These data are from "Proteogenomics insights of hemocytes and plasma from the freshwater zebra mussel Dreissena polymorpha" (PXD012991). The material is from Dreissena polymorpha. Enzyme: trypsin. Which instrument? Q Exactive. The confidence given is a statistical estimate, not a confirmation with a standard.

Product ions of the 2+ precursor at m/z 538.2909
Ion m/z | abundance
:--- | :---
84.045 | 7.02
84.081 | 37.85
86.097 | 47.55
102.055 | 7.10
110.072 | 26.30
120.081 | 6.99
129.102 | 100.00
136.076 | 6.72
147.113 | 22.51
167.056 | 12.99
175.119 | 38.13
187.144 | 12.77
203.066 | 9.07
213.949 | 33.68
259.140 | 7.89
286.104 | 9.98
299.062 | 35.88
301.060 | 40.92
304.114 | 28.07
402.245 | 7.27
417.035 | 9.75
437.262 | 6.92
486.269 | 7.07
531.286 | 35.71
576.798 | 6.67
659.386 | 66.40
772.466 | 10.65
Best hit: SDTLKENLR
Reliability: 0.99
Next best: none
Calculated monoisotopic mass: 1074.5669 Da | Matched intensity: 49% | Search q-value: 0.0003 | Neutral mass: 1074.567 Da
Peaks accounted for: 84.045 -> imm(E-H2O) | 84.081 -> imm(K-NH3) | 86.097 -> imm(L/I) | 102.055 -> imm(E) | 175.119 -> y1 | 203.066 -> b2 | 286.104 -> b3-H2O | 304.114 -> b3 | 402.245 -> y3 | 437.262 -> y7^2 | 531.286 -> y4 | 659.386 -> y5 | 772.466 -> y6